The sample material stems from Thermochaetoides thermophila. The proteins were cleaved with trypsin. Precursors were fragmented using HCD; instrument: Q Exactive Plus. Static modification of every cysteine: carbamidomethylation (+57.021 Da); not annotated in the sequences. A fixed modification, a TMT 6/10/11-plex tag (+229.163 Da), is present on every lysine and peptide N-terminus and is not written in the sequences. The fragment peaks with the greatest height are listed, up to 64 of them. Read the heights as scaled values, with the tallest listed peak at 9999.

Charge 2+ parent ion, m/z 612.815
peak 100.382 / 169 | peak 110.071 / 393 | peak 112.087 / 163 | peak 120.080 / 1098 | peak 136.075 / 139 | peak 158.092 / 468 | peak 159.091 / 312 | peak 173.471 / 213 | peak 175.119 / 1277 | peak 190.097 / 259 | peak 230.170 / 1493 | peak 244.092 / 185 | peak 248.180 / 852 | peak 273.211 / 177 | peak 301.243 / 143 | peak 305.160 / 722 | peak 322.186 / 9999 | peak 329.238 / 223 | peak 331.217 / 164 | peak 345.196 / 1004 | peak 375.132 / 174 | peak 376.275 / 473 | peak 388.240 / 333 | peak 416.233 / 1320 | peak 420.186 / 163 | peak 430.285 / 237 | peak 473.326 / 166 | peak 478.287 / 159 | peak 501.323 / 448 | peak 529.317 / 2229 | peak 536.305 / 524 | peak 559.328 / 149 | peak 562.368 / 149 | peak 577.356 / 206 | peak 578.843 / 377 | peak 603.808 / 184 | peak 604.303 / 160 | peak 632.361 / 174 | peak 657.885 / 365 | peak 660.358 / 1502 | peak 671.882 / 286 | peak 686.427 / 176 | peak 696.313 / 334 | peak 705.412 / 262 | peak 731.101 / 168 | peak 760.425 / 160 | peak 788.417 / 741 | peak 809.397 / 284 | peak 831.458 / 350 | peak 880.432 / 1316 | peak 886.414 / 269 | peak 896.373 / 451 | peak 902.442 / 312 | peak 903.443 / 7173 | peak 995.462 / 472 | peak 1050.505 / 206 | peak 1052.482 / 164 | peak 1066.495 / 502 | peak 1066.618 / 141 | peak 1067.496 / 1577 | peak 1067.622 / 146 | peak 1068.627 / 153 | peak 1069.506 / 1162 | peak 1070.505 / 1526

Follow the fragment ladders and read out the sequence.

The precursor has m/z 612.815 and charge 2+, which gives a neutral mass of 1223.615 Da.

From a start of water plus a proton (19.018), the y ions read from the C-terminal end:
y1 175.119: +156.101 = R
y2 322.186: +147.067 = F
y? 696.313: +374.127 = a stretch that the mass alone does not identify
y? 809.397: +113.084 = L/I
y? 880.432: +71.035 = A
From the last y ion to the whole peptide (MH+): 344.19 = D with the terminal +229.16

b-ion series, N-terminus onward, starting at 1.007 (a proton):
b1 345.196: +344.189 = D with the terminal +229.16
b2 416.233: +71.037 = A
b3 529.317: +113.084 = L/I
b4 660.358: +131.041 = M
b5 788.417: +128.059 = Q
b6 903.443: +115.026 = D
b7 1050.505: +147.062 = F
Gap between the last b ion and the whole peptide (MH+, less water): 156.11 = R

The matched peptide reads DAIMQDFR and has a calculated mass of 1223.617 Da. The mass differences alone cannot distinguish L from I.

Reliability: near certain
Interpreted peaks: 175.119 y1 | 322.186 y2 | 696.313 y5 | 809.397 y6 | 880.432 y7 | 345.196 b1 | 416.233 b2 | 529.317 b3 | 660.358 b4 | 788.417 b5 | 903.443 b6 | 1050.505 b7 | 158.092 y1-NH3 | 305.160 y2-NH3 | 420.186 y3-NH3 | 886.414 b6-NH3 | 388.240 a2 | 501.323 a3 | 632.361 a4 | 760.425 a5 | 603.808 prec-H2O²⁺ | 604.303 prec-NH3²⁺ | 244.092 int(QD) | 375.132 int(MQD) | 112.087 immonium R-NH3 | 120.080 immonium F | 230.170 intact tag